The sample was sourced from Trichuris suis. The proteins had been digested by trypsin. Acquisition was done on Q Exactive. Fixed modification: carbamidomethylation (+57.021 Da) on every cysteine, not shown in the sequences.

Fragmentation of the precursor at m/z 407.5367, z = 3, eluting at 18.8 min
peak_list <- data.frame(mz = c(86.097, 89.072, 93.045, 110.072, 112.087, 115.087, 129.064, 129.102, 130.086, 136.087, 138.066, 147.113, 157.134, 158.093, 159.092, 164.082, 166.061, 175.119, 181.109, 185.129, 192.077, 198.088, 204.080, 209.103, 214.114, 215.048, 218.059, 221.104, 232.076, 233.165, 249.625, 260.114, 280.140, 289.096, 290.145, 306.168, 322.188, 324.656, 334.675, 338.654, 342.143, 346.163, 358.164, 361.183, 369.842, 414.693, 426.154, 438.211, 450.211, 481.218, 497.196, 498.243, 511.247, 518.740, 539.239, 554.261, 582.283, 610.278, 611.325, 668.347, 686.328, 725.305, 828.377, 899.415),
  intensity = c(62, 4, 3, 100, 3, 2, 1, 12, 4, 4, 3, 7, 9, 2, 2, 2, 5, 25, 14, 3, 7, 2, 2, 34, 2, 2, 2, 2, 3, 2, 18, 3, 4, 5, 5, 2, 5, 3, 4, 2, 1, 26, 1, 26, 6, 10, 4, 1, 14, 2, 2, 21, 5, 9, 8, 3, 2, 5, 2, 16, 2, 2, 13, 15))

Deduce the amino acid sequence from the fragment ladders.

Precursor neutral mass is 1219.588 Da (m/z 407.5367, charge state 3+).

With water plus a proton (19.018) as the starting point, the y ladder from the C-terminus reads:
y1 175.119: +156.101 = R
y2 290.145: +115.026 = D
y3 361.183: +71.038 = A
y4 498.243: +137.060 = H
y5 611.325: +113.082 = L/I
y6 668.347: +57.022 = G
y7 828.377: +160.030 = C(+57.02)
y8 899.415: +71.038 = A
Going from the last y ion to the whole peptide (MH+): 321.18 = a gap (residues unknown)

The b ions, taken from the N-terminus, build up from a proton (1.007):
b2 185.129: +184.122 = a mass that would fit A + L/I
b3 322.188: +137.059 = H
b? 610.278: +288.090 = a mass that would fit C(+57.02) + Q

Together the steps give (184.122 Da)HACGLHADR, with each open stretch written as its mass. Read L as L or I.

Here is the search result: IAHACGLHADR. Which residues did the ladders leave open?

184.122: IA, 184.121 by calculation
Whole peptide: calculated 1219.588 Da, measured 1219.588.

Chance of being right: 99%
Peak annotations:
86.10 → L/I immonium
110.07 → H immonium
112.09 → R-NH3 immonium
157.13 → a2
158.09 → y1-NH3
175.12 → y1
181.11 → int(AH-CO)
185.13 → b2
204.08 → int(AC-CO)
209.10 → int(AH)
218.06 → int(CG)
232.08 → int(AC)
249.63 → y4(2+)
280.14 → int(AHA)
289.10 → int(ACG)
290.15 → y2
306.17 → y5(2+)
322.19 → b3
334.68 → y6(2+)
346.16 → y9(3+)
361.18 → y3
369.84 → y10(3+)
414.69 → y7(2+)
426.15 → int(HACG)
450.21 → y8(2+)
481.22 → y4-NH3
498.24 → y4
518.74 → y9(2+)
554.26 → y10(2+)
582.28 → a6
610.28 → b6
611.33 → y5
668.35 → y6
828.38 → y7
899.42 → y8